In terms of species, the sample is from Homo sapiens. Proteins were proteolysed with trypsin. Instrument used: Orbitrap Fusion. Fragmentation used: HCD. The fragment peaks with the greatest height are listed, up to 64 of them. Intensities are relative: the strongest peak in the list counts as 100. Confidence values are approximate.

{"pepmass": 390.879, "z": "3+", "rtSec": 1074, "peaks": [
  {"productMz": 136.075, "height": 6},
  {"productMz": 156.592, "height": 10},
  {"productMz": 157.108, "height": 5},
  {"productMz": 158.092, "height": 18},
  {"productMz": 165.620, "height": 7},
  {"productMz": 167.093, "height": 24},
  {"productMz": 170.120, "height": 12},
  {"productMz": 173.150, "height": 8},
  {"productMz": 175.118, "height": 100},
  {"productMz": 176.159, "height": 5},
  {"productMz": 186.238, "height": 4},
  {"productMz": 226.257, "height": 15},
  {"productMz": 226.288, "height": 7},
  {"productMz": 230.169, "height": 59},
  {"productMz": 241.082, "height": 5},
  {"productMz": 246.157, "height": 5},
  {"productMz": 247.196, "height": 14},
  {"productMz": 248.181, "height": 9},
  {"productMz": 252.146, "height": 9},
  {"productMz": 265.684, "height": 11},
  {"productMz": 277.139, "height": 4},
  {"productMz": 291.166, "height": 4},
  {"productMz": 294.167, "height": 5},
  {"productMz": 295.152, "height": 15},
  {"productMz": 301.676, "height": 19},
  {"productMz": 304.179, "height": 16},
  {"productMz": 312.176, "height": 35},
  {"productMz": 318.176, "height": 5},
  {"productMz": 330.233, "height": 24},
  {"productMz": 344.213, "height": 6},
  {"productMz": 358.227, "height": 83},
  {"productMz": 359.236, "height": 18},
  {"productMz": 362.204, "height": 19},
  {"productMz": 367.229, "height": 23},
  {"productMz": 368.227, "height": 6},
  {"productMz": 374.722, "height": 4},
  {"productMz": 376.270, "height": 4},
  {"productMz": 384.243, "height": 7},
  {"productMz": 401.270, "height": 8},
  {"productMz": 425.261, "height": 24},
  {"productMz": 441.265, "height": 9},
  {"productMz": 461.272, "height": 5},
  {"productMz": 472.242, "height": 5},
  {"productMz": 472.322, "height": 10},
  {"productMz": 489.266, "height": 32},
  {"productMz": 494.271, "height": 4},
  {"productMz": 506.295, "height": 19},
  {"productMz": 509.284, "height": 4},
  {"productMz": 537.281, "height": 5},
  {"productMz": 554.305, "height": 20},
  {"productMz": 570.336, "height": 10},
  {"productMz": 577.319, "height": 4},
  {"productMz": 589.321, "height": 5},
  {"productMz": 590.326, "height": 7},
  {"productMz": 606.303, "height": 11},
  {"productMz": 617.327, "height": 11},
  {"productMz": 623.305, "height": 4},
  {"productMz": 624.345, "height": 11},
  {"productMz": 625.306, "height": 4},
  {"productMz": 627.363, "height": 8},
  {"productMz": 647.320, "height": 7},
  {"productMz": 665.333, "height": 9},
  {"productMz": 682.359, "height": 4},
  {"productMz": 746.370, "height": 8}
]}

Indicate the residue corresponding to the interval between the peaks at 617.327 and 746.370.
It works out to 129.043, which fits glutamate (E) (residue mass 129.043).

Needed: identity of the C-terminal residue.
It is arginine (R).

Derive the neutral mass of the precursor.
Subtract 1.00728 from the m/z and multiply the result by 3: 1169.615 Da.

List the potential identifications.
1. (+229.16)-QMQEIHR (very high, 99%)

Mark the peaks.
156.592 -> y(2)^2+; 157.108 -> y(1)-H2O; 158.092 -> y(1)-NH3; 175.118 -> y(1); 230.169 -> tag ion; 294.167 -> y(2)-H2O; 295.152 -> y(2)-NH3; 312.176 -> y(2); 330.233 -> a(1); 358.227 -> b(1); 425.261 -> y(3); 461.272 -> a(2); 472.242 -> b(2)-NH3; 489.266 -> b(2); 537.281 -> y(4)-NH3; 554.305 -> y(4); 617.327 -> b(3); 665.333 -> y(5)-NH3; 682.359 -> y(5); 746.370 -> b(4)